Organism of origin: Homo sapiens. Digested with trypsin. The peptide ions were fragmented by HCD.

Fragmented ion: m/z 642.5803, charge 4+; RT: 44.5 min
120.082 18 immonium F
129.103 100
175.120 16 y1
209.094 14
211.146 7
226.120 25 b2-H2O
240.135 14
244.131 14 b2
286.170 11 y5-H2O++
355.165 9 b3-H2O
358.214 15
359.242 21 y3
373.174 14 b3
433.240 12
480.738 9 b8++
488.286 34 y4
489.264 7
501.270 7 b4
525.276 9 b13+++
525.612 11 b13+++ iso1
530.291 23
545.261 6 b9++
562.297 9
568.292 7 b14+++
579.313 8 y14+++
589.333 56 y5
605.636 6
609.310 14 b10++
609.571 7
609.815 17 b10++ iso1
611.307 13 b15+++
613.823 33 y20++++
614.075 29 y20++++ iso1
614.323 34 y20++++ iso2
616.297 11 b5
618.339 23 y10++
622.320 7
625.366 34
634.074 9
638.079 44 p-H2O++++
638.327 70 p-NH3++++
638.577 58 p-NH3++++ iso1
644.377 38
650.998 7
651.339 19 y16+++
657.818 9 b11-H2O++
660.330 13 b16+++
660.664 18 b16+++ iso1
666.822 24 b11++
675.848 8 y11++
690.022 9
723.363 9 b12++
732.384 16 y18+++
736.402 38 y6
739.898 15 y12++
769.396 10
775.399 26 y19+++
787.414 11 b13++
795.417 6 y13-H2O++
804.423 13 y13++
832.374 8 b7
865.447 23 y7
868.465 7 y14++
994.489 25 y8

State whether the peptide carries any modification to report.
Modifications to report: none.

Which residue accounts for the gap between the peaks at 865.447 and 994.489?
The gap equals 129.042 and corresponds to glutamate (E), which has a residue mass of 129.043.

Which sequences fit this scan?
DKEKDSEKEKDLKEEFTEALR
Estimated confidence: 0.99